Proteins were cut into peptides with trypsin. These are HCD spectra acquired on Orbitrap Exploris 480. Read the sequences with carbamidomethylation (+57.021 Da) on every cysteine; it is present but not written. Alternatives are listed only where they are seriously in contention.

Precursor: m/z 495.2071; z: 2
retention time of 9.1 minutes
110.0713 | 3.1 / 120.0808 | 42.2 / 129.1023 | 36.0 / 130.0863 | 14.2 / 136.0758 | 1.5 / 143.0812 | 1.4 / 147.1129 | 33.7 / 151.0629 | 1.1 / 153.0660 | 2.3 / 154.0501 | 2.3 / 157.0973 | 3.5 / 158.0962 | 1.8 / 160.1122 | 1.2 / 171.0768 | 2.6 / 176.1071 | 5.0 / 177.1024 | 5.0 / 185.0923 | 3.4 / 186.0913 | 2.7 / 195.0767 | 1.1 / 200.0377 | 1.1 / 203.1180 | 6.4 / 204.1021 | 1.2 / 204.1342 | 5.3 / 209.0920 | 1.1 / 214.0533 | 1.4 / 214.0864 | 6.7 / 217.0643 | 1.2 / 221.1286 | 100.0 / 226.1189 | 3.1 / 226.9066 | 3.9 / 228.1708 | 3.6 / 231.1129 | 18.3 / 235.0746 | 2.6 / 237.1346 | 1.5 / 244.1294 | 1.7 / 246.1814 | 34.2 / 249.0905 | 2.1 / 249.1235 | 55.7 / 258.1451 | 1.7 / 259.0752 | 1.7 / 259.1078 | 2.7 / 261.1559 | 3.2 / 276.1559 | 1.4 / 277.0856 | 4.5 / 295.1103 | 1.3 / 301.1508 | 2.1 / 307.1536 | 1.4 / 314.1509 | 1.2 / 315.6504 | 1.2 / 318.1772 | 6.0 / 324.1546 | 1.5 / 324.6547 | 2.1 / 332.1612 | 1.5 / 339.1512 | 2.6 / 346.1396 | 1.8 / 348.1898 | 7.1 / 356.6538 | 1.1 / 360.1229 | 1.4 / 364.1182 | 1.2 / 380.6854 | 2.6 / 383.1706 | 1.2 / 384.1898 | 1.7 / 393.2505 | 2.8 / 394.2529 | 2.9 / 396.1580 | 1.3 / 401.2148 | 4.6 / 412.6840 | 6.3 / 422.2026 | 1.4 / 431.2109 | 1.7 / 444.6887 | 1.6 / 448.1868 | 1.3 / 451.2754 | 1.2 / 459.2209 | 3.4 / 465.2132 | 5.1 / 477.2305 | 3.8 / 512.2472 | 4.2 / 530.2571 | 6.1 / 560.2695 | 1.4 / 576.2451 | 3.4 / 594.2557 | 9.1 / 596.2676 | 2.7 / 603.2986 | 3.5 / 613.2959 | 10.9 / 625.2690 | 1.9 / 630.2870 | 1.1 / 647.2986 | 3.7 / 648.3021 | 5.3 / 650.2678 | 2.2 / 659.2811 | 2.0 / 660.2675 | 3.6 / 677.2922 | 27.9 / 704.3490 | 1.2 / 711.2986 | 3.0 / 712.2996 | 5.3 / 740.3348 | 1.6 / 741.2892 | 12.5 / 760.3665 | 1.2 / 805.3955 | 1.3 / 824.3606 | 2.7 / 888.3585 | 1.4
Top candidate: TFM(+15.99)EM(+15.99)NGK (confidence 99%)
PTMs: oxidation on M3 and oxidation on M5
Chemical formula: C40H64N10O15S2
Intensity explained: 64%
Cleavages seen: 7 of 7
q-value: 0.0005
Precursor neutral mass: 988.400 Da
Peak labels:
mz,ion
221.1286,a2
249.1235,b2
120.0808,Imm-F
129.1023,y1-H2O
147.1129,y1
677.2922,y6-CH4SO
231.1129,b2-H2O
130.0863,y1-NH3
741.2892,y6
594.2557,y5
530.2571,y5-CH4SO
318.1772,y3
204.1342,y2
465.2132,y4
401.2148,y4-CH4SO
277.0856,internal M(+15.99)E
576.2451,y5-H2O
824.3606,y7-CH4SO
301.1508,y3-NH3
249.0905,internal M(+15.99)E-CO
259.0752,internal M(+15.99)E-H2O
332.1612,b3-CH4SO
888.3585,y7
448.1868,y4-NH3
295.1103,internal FM(+15.99)
396.1580,b3